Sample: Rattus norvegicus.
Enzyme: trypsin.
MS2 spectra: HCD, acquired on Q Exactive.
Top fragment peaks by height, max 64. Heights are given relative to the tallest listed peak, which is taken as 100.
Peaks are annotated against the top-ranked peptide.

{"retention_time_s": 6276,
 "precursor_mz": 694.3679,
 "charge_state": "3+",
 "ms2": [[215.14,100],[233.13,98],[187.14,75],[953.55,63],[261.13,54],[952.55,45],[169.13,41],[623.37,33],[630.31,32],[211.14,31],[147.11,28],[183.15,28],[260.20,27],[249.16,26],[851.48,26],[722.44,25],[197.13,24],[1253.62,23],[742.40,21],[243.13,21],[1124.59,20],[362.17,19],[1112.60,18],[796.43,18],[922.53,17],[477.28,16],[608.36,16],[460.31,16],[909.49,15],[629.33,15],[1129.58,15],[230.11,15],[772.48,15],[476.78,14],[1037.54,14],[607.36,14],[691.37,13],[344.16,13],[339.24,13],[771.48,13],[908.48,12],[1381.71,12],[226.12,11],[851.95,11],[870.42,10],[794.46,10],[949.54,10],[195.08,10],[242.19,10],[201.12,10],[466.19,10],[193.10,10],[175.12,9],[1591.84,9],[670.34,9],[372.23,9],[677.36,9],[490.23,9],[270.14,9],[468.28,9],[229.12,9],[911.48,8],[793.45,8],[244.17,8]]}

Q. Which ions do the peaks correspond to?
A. 147.11 -> y1; 260.20 -> y2; 187.14 -> y3++; 460.31 -> y4; 623.37 -> y5; 722.44 -> y6; 851.48 -> y7; 922.53 -> y8; 1037.54 -> y9; 1124.59 -> y10; 1253.62 -> y11; 1381.71 -> y12; 691.37 -> y12++; 1591.84 -> y14; 796.43 -> y14++; 261.13 -> b2; 362.17 -> b3; 490.23 -> b4; 242.19 -> y2-H2O; 851.95 -> y15-NH3++; 197.13 -> b2-CH4SO; 344.16 -> b3-H2O; 233.13 -> a2; 183.15 -> PL-CO internal; 201.12 -> SI internal; 211.14 -> PL internal; 215.14 -> LT internal; 226.12 -> QP internal; 229.12 -> EV internal; 230.11 -> TQ internal; 339.24 -> PLK internal; 468.28 -> PLKE internal; 670.34 -> PLKESD internal

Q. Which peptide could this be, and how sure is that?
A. M(ox)LTQPLKESDAEVYSIIK - 99%

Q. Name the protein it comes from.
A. Serine hydroxymethyltransferase (Shmt1, Q6TXG7), residues 218 to 235; it is shared, with other genes numbering 1.

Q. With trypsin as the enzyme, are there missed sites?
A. Number missed: 1, directly after K7.